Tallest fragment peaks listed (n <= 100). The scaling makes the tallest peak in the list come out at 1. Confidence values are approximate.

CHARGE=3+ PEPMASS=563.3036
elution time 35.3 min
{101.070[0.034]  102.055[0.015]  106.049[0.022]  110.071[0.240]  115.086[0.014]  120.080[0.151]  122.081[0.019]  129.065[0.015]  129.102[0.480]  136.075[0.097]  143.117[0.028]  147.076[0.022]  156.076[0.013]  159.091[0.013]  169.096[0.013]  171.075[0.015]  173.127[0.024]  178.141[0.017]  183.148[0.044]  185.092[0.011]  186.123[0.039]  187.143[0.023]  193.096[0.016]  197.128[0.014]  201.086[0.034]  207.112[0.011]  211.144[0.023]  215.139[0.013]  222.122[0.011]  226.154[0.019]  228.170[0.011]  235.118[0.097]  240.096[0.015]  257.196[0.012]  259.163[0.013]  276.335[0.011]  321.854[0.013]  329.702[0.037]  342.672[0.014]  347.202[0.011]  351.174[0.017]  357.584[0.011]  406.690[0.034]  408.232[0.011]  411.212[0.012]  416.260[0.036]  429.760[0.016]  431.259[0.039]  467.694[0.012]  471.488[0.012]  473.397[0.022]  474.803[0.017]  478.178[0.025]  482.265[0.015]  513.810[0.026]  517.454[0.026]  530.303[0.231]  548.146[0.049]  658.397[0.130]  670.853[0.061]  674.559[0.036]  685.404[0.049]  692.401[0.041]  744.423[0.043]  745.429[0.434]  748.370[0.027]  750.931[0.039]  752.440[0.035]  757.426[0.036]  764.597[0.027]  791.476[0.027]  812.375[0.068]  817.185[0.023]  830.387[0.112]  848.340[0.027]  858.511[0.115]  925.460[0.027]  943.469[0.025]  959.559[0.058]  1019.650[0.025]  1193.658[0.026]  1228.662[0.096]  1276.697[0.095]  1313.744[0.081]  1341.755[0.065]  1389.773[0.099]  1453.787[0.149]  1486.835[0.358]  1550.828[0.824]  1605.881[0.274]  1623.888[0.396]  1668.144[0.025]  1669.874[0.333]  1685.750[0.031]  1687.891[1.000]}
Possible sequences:
1. HPIM(+15.99)SFTISKNGRLA, probability 0.99
Modified residues: oxidation on M4 | Error: +0.8 ppm | Backbone bonds with an ion: 10 of 14 | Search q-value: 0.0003 | Taxon: Bos taurus | Neutral mass: 1686.889 Da | Residues the ladder does not order: S5-F6, G12-A15
Annotation:
- y(4), 416.260
- y(5), 530.303
- y(6), 658.397
- y(6)++, 329.702
- y(7), 745.429
- y(8), 858.511
- y(8)++, 429.760
- y(9), 959.559
- y(11), 1193.658
- y(12)++, 670.853
- y(13), 1453.787
- y(14), 1550.828
- b(2), 235.118
- b(7), 830.387
- b(8), 943.469
- y(12)-CH4SO, 1276.697
- y(13)-CH4SO, 1389.773
- y(14)-CH4SO, 1486.835
- b(7)-H2O, 812.375
- b(7)-H2O++, 406.690
- b(8)-H2O, 925.460
- precursor, 1687.891
- immonium H, 110.071
- immonium F, 120.080

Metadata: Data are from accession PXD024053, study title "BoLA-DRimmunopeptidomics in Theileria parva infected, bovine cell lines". Sampled organism(s): Bos taurus. Digestion protocol: none (no protease).